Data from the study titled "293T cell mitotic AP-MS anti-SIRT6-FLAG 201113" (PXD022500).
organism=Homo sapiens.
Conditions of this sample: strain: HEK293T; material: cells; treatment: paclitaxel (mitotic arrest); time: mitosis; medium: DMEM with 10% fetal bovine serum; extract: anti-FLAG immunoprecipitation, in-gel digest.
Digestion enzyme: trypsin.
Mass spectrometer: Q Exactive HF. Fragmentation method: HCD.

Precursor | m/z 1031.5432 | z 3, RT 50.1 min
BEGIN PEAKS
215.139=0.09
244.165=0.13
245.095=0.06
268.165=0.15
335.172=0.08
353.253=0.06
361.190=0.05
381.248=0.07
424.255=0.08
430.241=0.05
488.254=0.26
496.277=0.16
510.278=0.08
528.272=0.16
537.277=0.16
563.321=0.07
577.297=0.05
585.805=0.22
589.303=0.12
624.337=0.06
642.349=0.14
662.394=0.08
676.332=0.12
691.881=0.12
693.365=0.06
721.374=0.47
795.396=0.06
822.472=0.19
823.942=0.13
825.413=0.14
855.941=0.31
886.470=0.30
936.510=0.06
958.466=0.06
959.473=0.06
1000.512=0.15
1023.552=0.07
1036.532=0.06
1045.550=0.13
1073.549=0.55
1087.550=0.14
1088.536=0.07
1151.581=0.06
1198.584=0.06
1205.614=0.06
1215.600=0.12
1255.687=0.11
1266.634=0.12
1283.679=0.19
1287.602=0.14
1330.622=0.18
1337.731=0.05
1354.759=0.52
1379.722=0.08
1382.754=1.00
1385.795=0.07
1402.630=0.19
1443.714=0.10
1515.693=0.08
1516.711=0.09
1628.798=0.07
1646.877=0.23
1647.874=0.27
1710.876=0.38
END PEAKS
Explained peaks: 244.165: y2 | 488.254: y4 | 589.303: y5 | 676.332: y6 | 886.470: y8 | 1000.512: y9 | 1087.550: y10 | 1215.600: y11 | 1330.622: y12 | 1443.714: y13 | 1710.876: y16 | 855.941: y16++ | 510.278: b4 | 721.374: b6 | 361.190: b6++ | 1073.549: b10 | 537.277: b10++ | 585.805: b11++ | 1283.679: b12 | 642.349: b12++ | 1382.754: b13 | 691.881: b13++ | 424.255: y4-CH4SO | 822.472: y8-CH4SO | 936.510: y9-CH4SO | 1023.552: y10-CH4SO | 1198.584: y11-NH3 | 1266.634: y12-CH4SO | 1379.722: y13-CH4SO | 1646.877: y16-CH4SO | 823.942: y16-CH4SO++ | 528.272: b10-H2O++ | 577.297: b11-NH3++ | 1045.550: a10 | 1255.687: a12 | 1354.759: a13 | 245.095: int PM[Oxidation] | 268.165: int PGL | 381.248: int APLV | 496.277: int PGLLD | 563.321: int PPSAPL | 624.337: int PGLLDQ | 1647.874: y16-CH4SO iso1
Hits:
- RPQQPNPPSAPLVPGLLDQSNPLSTPM[Oxidation]PK	confident, 99%
Calculated monoisotopic mass: 3091.6125 Da | Error: -1.5 ppm | Explained intensity: 83% | Bonds covered: 16 of 28 | Protein match: General transcription factor 3C polypeptide 2 (GTF3C2, Q8WUA4) | Protein's organism: Homo sapiens | Observed mass: 3091.608 Da | Order not fixed by the main ion series: R1-Q4, P5-N6, P7-A10, P14-L16, P22-L23, P26-M27, P28-K29